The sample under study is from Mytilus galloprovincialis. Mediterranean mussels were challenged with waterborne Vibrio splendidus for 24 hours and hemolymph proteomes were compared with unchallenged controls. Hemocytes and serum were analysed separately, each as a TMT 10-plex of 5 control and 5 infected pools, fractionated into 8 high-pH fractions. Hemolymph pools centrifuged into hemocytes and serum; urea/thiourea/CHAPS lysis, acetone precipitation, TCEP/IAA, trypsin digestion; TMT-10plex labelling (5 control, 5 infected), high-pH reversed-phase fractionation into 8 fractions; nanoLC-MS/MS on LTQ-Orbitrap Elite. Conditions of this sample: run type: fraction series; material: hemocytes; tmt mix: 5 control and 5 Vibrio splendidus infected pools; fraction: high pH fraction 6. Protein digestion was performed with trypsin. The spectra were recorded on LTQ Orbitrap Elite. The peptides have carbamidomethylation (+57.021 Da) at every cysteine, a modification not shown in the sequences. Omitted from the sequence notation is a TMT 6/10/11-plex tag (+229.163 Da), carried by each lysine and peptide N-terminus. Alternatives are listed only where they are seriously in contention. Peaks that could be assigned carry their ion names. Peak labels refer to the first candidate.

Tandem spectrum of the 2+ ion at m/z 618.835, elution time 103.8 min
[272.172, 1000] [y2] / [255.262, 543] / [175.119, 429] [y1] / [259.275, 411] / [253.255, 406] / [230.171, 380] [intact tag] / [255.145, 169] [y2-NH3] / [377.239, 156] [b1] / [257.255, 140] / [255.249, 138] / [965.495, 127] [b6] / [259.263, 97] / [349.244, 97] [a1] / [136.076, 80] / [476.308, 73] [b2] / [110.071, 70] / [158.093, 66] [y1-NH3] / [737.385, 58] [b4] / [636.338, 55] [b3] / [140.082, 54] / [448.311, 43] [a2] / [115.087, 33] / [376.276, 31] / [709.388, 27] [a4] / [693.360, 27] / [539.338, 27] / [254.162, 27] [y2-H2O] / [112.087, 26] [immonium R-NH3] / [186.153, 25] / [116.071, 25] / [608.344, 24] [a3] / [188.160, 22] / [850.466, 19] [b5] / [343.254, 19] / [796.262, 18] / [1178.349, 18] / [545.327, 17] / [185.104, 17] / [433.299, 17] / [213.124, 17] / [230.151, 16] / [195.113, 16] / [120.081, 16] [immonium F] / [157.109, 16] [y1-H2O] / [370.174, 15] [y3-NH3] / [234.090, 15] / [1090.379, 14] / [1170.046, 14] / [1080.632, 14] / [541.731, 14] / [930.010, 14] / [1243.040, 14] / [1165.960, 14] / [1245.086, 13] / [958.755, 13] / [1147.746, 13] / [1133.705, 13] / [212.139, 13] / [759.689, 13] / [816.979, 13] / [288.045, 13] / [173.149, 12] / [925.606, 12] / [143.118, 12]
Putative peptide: FVCTLDPR
Estimated confidence: 99%
Modified residues: only the fixed ones | Theoretical neutral mass: 1235.6535 Da | Explained intensity: 53% | Precursor neutral mass: 1235.655 Da | Stretches of unproven order: none